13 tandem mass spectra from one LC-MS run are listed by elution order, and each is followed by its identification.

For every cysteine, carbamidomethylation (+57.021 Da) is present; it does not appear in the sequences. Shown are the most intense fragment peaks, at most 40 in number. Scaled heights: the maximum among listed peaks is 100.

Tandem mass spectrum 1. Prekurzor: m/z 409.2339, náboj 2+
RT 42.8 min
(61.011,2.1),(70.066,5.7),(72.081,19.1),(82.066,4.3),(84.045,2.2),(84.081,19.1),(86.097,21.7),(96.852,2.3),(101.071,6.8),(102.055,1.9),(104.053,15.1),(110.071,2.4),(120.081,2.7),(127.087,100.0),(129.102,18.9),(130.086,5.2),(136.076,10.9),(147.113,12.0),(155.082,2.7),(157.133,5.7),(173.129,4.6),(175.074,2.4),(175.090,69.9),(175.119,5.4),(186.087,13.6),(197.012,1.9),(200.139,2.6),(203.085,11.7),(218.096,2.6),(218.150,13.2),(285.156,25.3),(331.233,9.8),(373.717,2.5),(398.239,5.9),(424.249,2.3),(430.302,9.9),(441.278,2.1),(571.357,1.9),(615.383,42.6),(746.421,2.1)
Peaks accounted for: y1 +K 147.113 | y2 +A 218.150 | y3 +L 331.233 | y4 +V 430.302 | y6 +GQ 615.383 | y7 +M 746.421 | y7^2 373.717 | b2 +AM 203.085 | y1-H2O 129.102 | y1-NH3 130.086 | y2-H2O 200.139 | a2 175.090 | int(GQ) 186.087 | int(GQV) 285.156 | int(GQVL) 398.239 | Imm-V 72.081 | Imm-Q-NH3 84.045 | Imm-K-NH3 84.081 | Imm-L/I 86.097 | Imm-Q 101.071 | Imm-M 104.053
Likeliest peptide: AMGQVLAK
Assignment confidence: secure
Alternative assignments: n/a
Precursor error: +0.6 ppm | Bonds covered: 6 of 7 | Precursor neutral mass: 816.453 Da

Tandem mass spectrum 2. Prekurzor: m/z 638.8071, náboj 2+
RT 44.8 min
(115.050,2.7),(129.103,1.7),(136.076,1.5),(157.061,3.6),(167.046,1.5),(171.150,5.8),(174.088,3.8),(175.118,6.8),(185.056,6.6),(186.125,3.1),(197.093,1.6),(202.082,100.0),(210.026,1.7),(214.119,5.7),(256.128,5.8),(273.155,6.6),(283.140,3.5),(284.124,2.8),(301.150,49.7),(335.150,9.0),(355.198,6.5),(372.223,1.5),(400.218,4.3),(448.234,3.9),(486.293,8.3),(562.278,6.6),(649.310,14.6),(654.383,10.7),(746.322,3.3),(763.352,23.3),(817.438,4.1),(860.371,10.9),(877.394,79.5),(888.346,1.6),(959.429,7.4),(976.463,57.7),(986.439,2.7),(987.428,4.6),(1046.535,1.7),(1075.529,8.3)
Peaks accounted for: y1 +R 175.118 | y2 +C 335.150 | y3 +L 448.234 | y4 +N 562.278 | y5 +S 649.310 | y6 +N 763.352 | y7 +N 877.394 | y8 +V 976.463 | y9 +V 1075.529 | b2 +SN 202.082 | b3 +V 301.150 | b4 +V 400.218 | y6-NH3 746.322 | y7-NH3 860.371 | y8-NH3 959.429 | b2-NH3 185.056 | b3-H2O 283.140 | b3-NH3 284.124 | a2 174.088 | a3 273.155 | a4 372.223 | int(NV-CO) 186.125 | int(NV) 214.119
Likeliest peptide: SNVVNNSNLCR
Assignment confidence: secure
Alternative assignments: n/a
Precursor error: +0.5 ppm | Bonds covered: 9 of 10 | Precursor neutral mass: 1275.600 Da

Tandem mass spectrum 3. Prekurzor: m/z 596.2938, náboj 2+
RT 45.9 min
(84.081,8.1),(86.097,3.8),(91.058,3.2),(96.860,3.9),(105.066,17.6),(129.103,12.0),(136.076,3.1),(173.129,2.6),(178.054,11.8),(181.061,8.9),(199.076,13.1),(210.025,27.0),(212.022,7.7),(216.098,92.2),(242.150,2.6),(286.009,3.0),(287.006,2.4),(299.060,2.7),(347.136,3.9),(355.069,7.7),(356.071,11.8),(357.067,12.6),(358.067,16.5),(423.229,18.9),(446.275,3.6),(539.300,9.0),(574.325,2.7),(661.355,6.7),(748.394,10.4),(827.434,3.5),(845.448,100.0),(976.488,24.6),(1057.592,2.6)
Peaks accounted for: y4 446.275 | y5 +Q 574.325 | y6 +S 661.355 | y7 +S 748.394 | y8 +P 845.448 | y8^2 423.229 | y9 +M 976.488 | b2 +SQ 216.098 | b3 +M 347.136 | y8-H2O 827.434 | Imm-L/I 86.097
Likeliest peptide: SQMPSSQGTLR
Assignment confidence: secure
Alternative assignments: n/a
Precursor error: +1.4 ppm | Bonds covered: 6 of 10 | Precursor neutral mass: 1190.573 Da

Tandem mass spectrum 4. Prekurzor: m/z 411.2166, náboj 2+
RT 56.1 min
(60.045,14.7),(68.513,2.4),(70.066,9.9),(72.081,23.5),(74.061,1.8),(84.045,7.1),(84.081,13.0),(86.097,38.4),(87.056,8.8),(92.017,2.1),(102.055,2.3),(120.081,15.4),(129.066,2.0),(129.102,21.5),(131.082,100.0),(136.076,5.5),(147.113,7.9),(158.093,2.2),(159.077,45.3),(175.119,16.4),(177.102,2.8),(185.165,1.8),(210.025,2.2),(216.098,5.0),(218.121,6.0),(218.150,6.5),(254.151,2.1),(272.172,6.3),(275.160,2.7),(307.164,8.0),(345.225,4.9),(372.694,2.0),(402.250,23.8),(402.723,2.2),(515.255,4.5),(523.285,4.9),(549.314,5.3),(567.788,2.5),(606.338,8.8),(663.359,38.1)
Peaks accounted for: y1 +R 175.119 | y3 +GL 345.225 | y4 +G 402.250 | y5 +F 549.314 | y5^2 275.160 | y6 +G 606.338 | y7 +G 663.359 | b2 +SA 159.077 | b3 +G 216.098 | y1-NH3 158.093 | a1 60.045 | a2 131.082 | int(AG) 129.066 | Imm-L/I 86.097 | Imm-F 120.081
Likeliest peptide: SAGGFGGLR
Assignment confidence: secure
Alternative assignments: n/a
Precursor error: -0.6 ppm | Bonds covered: 6 of 8 | Precursor neutral mass: 820.419 Da

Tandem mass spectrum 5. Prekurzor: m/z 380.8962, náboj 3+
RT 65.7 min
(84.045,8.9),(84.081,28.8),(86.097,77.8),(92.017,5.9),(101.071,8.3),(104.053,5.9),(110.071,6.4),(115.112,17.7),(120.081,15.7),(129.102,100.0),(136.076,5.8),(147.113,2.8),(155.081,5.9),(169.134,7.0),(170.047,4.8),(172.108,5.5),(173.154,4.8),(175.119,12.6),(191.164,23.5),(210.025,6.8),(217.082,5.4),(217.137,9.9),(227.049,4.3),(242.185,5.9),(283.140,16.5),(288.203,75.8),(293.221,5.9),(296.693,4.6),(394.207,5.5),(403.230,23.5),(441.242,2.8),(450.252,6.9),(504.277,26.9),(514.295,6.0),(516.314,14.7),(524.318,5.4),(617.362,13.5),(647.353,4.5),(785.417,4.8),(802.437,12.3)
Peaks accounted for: y1 +R 175.119 | y2 +L 288.203 | y3 +D 403.230 | y4 +T 504.277 | y5 +L 617.362 | y7 +GQ 802.437 | y8^2 +P 450.252 | y9^2 +K 514.295 | b2 +LK 242.185 | b5 +PGQ 524.318 | y7-NH3 785.417 | y8-H2O^2 441.242 | int(PG) 155.081 | int(TD) 217.082 | int(PGQ) 283.140 | Imm-Q-NH3 84.045 | Imm-K-NH3 84.081 | Imm-L/I 86.097 | Imm-Q 101.071
Likeliest peptide: LKPGQLTDLR
Assignment confidence: secure
Alternative assignments: n/a
Precursor error: +0.4 ppm | Bonds covered: 8 of 9 | Precursor neutral mass: 1139.667 Da

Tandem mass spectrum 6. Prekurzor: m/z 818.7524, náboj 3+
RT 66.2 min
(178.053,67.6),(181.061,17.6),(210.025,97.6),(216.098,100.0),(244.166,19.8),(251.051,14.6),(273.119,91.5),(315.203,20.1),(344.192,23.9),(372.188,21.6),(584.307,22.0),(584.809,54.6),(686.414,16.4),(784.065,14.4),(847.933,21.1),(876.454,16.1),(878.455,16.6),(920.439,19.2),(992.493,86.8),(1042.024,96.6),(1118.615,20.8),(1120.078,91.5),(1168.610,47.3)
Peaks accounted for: y2 +PK 244.166 | y3 +A 315.203 | y6 +KKD 686.414 | y10 1118.615 | y18^2 992.493 | y19^2 +V 1042.024 | y21^2 +GV 1120.078 | b2 +SQ 216.098 | b3 +G 273.119 | b4 +V 372.188 | y15-NH3^2 847.933 | a4 344.192
Likeliest peptide: SQGVVGSQQHDNVGLFDKKDAPK
Assignment confidence: probable
Alternative assignments: n/a
Precursor error: +2.2 ppm | Bonds covered: 8 of 22 | Precursor neutral mass: 2453.235 Da

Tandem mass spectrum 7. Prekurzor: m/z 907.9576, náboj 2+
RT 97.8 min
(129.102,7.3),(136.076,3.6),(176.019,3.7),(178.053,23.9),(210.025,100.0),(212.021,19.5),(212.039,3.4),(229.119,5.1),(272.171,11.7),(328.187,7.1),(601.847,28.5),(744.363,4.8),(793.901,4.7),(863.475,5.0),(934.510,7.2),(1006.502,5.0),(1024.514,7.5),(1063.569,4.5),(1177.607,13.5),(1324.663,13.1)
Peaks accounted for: y2 +PR 272.171 | y8 863.475 | y9 +A 934.510 | y11 +NE 1177.607 | y12 +F 1324.663 | y13^2 +Y 744.363 | y14^2 +V 793.901 | b2 +ID 229.119 | b3 +V 328.187 | Imm-Y 136.076
Likeliest peptide: IDVYFNEASGGKYVPR
Assignment confidence: secure
Alternative assignments: n/a
Precursor error: +0.4 ppm | Bonds covered: 7 of 15 | Precursor neutral mass: 1813.901 Da

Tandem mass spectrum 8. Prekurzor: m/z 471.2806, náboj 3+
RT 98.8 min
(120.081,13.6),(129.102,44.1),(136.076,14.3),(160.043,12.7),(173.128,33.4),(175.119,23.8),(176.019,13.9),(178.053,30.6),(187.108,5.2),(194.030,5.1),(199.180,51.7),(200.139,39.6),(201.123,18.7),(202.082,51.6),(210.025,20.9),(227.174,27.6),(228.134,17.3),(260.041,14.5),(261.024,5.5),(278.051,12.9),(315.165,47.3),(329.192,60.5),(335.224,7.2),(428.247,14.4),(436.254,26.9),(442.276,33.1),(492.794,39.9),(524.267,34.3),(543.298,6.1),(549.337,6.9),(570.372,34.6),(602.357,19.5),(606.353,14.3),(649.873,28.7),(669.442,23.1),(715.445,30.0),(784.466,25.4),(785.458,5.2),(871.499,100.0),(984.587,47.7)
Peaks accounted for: y1 +R 175.119 | y3 +PG 329.192 | y4 +I 442.276 | y5 +K 570.372 | y6 +V 669.442 | y6^2 335.224 | y7 +D 784.466 | y8 +S 871.499 | y8^2 436.254 | y9 +I 984.587 | y9^2 492.794 | y10^2 +I 549.337 | y11^2 +N 606.353 | y12^2 +S 649.873 | b2 +IS 201.123 | b3 +N 315.165 | b4 +I 428.247 | a2 173.128 | int(II-CO) 199.180 | int(NI-CO) 200.139 | int(SN) 202.082 | int(II) 227.174 | int(NI) 228.134
Likeliest peptide: ISNIISDVKIPGR
Assignment confidence: secure
Alternative assignments: n/a
Precursor error: +0.4 ppm | Bonds covered: 11 of 12 | Precursor neutral mass: 1410.820 Da

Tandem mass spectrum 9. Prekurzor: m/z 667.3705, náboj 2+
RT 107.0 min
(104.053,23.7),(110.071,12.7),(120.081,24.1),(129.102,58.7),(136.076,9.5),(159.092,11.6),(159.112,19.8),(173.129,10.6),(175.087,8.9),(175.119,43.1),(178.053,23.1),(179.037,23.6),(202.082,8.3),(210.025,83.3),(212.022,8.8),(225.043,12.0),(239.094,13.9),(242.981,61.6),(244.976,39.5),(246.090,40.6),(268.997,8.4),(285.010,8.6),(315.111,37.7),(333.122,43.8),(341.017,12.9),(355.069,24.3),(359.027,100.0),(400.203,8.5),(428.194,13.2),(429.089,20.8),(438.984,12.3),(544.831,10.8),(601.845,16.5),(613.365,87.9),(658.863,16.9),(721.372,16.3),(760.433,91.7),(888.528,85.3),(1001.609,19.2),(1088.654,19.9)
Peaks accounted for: y1 +R 175.119 | y5 613.365 | y6 +F 760.433 | y7 +K 888.528 | y8 +I 1001.609 | y9 +S 1088.654 | y9^2 544.831 | y10^2 +N 601.845 | b2 +MN 246.090 | b3 +S 333.122 | b6 +IKF 721.372 | b3-H2O 315.111 | b4-H2O 428.194 | int(NS) 202.082 | Imm-M 104.053 | Imm-F 120.081
Likeliest peptide: MNSIKFPILDR
Assignment confidence: secure
Alternative assignments: n/a
Precursor error: +3.0 ppm | Bonds covered: 7 of 10 | Precursor neutral mass: 1332.726 Da

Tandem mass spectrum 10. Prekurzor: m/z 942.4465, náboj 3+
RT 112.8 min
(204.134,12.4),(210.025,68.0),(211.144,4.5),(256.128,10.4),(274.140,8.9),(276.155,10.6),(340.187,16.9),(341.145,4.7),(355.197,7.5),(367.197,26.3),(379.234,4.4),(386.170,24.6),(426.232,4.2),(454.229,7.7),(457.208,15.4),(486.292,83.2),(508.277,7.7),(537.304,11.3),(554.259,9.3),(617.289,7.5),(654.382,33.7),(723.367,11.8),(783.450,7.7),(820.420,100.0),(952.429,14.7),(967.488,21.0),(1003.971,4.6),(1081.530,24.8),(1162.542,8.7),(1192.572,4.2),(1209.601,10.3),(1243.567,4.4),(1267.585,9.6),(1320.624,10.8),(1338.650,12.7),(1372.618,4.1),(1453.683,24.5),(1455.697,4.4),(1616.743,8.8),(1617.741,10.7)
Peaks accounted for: y2 +GK 204.134 | y3 +Y 367.197 | y5 +GI 537.304 | y7 +GE 723.367 | y8 +P 820.420 | y9 +F 967.488 | y10 +N 1081.530 | y20^2 1162.542 | b3 +SVS 274.140 | b11 1209.601 | b12 +E 1338.650 | b13 +D 1453.683 | b14 +Y 1616.743 | y22-H2O^2 1267.585 | b3-H2O 256.128 | b4-H2O 355.197 | int(PGEG) 341.145 | int(PGEGI) 454.229 | int(PGEGIY) 617.289 | b14 13C 1617.741
Likeliest peptide: SVSVEPRPEEVEDYQNFPGEGIYGK
Assignment confidence: secure
Alternative assignments: n/a
Precursor error: -0.5 ppm | Bonds covered: 13 of 24 | Precursor neutral mass: 2824.318 Da

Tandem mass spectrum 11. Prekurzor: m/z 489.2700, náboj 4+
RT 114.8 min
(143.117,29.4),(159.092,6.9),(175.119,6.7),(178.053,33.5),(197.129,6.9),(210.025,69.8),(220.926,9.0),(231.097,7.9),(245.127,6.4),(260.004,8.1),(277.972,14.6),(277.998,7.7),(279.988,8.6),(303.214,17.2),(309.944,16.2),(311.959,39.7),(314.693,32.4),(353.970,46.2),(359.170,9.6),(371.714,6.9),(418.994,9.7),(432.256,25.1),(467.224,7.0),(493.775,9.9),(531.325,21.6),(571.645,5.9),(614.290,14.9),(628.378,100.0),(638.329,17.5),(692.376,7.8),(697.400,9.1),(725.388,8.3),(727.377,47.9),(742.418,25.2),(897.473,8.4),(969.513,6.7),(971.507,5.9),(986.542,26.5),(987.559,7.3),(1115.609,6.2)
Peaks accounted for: y1 +R 175.119 | y2 +K 303.214 | y3 +E 432.256 | y4 +V 531.325 | y5 +P 628.378 | y5^2 314.693 | y6 +N 742.418 | y6^2 371.714 | y8 +PF 986.542 | y8^2 493.775 | y11^2 +HFL 692.376 | y14^3 +TEV 571.645 | y6-NH3 725.388 | y8-NH3 969.513 | int(PFN) 359.170 | int(TEVH) 467.224
Likeliest peptide: AGITEVHFLPFNPVEKR
Assignment confidence: secure
Alternative assignments: n/a
Precursor error: +1.9 ppm | Bonds covered: 9 of 16 | Precursor neutral mass: 1953.051 Da

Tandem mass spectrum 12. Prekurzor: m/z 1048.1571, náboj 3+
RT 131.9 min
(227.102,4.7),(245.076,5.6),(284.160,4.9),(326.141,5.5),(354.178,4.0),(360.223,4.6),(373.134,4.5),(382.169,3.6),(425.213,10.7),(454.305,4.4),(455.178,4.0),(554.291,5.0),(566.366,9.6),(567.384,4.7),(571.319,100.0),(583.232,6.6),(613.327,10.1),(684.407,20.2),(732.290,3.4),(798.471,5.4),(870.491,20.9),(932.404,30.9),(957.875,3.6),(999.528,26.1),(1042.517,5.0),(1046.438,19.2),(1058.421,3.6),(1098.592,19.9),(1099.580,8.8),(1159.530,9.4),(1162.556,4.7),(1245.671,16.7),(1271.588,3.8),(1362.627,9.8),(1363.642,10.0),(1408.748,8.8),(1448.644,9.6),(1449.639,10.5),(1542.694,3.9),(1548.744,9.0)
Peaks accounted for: y3 +NVK 360.223 | y5 +PN 571.319 | y6 +I 684.407 | y7 +W 870.491 | y8 +E 999.528 | y9 +V 1098.592 | y10 +F 1245.671 | y11 +Y 1408.748 | b6 732.290 | y5-NH3 554.291 | b4-H2O 455.178 | b5-H2O 583.232 | b9-H2O 1058.421 | b13-H2O 1542.694 | int(DE) 245.076 | int(DEQ) 373.134 | int(PNNV) 425.213
Likeliest peptide: EVDEQMMNVQNKNSSYFVEWIPNNVK
Assignment confidence: probable
Alternative assignments: n/a
Precursor error: -1.3 ppm | Bonds covered: 9 of 25 | Precursor neutral mass: 3141.449 Da

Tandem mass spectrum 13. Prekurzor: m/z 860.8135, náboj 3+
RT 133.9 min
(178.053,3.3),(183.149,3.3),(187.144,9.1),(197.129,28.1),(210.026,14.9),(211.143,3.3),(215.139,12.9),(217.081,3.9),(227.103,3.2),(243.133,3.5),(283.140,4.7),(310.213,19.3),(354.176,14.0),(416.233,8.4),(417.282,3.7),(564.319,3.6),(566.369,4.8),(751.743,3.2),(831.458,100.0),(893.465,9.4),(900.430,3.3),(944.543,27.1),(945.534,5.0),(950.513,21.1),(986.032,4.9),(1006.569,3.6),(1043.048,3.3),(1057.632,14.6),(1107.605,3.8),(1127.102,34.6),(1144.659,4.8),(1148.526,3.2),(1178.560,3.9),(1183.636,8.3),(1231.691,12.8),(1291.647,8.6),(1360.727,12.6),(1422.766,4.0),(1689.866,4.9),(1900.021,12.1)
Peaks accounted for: y4 417.282 | y8 831.458 | y8^2 416.233 | y9 +L 944.543 | y10 +L 1057.632 | y11 +S 1144.659 | y12 +S 1231.691 | y13 +E 1360.727 | y16 +SEI 1689.866 | y18 +PI 1900.021 | y18^2 950.513 | y19^2 +A 986.032 | y20^2 +N 1043.048 | y22^2 +PA 1127.102 | y23^2 +L 1183.636 | b2 +IT 215.139 | b11 1107.605 | y11-NH3^2 564.319 | y17-NH3^2 893.465 | b2-H2O 197.129 | b3-H2O 310.213 | a2 187.144 | int(LP-CO) 183.149 | int(LP) 211.143 | int(SE) 217.081 | int(EI) 243.133 | int(PAN) 283.140 | int(PANA) 354.176
Likeliest peptide: ITLPANAPISEIESSLLPSTEAAKK
Assignment confidence: secure
Alternative assignments: n/a
Precursor error: +5.0 ppm | Bonds covered: 14 of 24 | Precursor neutral mass: 2579.419 Da

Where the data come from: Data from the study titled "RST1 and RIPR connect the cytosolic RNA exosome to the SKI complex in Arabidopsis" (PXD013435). The biological material was derived from Arabidopsis thaliana. Flower buds lysed in Tris/NaCl/Triton buffer; anti-GFP (or anti-HA control) magnetic microbead IP on MACS columns; on-bead elution, trypsin digestion; nanoLC-MS/MS on EASY-nLC 1000 with Q Exactive Plus. Experimental condition: strain: Col-0; material: flower buds. The peptides result from digestion with trypsin.